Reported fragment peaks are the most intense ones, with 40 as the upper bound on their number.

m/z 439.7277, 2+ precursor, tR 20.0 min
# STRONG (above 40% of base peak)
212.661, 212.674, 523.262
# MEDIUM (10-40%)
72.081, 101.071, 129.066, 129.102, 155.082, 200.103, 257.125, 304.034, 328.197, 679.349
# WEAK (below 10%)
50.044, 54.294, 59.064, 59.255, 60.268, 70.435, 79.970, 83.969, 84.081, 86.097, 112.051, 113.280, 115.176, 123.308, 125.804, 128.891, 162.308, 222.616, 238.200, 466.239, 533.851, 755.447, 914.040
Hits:
1. AGAGVGYQR (99%)
Monoisotopic mass: 877.4406 Da; Error: +0.3 ppm; Intensity explained: 32%; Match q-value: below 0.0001; Species: Cryptococcus neoformans; Precursor neutral mass: 877.441 Da; Residues the ladder does not order: A1-G2, Y7-R9
Explained peaks: 72.08 V immonium, 101.07 a(2), 129.07 b(2), 200.10 b(3), 257.13 b(4), 466.24 y(3), 523.26 y(4), 679.35 y(6)

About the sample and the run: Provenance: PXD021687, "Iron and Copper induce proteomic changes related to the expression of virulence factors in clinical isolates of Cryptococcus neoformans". The biological material was derived from Cryptococcus neoformans VNI. Experimental condition: strain: clinical isolate 2807 (VNI); material: cytoplasmic protein extract of yeast cells; medium: minimal medium. The proteins underwent trypsin digestion. Spectra from Q Exactive HF.